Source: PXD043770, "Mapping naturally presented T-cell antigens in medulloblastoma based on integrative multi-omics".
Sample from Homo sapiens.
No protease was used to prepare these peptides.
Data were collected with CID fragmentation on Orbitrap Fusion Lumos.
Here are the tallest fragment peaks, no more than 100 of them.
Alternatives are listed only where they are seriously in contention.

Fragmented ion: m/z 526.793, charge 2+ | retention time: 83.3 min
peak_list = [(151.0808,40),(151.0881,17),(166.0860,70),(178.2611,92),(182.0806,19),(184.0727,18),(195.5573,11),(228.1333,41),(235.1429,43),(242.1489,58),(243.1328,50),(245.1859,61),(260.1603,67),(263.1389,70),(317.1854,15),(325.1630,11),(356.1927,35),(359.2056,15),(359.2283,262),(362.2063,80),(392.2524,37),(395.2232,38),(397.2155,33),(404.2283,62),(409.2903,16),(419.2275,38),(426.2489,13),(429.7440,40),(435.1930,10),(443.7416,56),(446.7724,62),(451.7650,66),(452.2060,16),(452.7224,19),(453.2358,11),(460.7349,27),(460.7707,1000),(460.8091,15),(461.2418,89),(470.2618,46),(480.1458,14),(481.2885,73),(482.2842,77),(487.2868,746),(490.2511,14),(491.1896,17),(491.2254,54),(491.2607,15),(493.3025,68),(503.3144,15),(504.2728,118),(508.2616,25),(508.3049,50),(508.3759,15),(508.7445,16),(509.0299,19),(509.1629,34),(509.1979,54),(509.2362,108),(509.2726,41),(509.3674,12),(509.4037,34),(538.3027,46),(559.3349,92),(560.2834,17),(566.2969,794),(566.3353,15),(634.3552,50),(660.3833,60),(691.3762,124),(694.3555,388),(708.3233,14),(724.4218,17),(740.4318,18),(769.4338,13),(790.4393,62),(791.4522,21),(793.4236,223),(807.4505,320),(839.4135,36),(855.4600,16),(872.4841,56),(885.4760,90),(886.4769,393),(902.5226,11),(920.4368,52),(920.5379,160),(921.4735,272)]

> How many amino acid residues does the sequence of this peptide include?
The peptide has 9 residues.

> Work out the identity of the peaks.
228.1333 internal QV, 235.1429 a2, 242.1489 y2-H2O, 243.1328 y2-NH3, 260.1603 y2, 263.1389 b2, 356.1927 internal QVQ, 359.2283 y3, 362.2063 b3, 419.2275 b4, 470.2618 y4-NH3, 487.2868 y4, 538.3027 a5, 566.2969 b5, 634.3552 y5, 691.3762 y6, 694.3555 b6, 790.4393 y7, 793.4236 b7, 921.4735 b8

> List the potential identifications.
{"VYVGFQVQL": "99%"}
Apparently also in the isolation window: RFLAATFLL, charge 2, m/z 526.32; its peaks: 245.1859 y2, 392.2524 y3, 493.3025 y4, 559.3349 b5, 660.3833 b6, 807.4505 b7, 920.5379 b8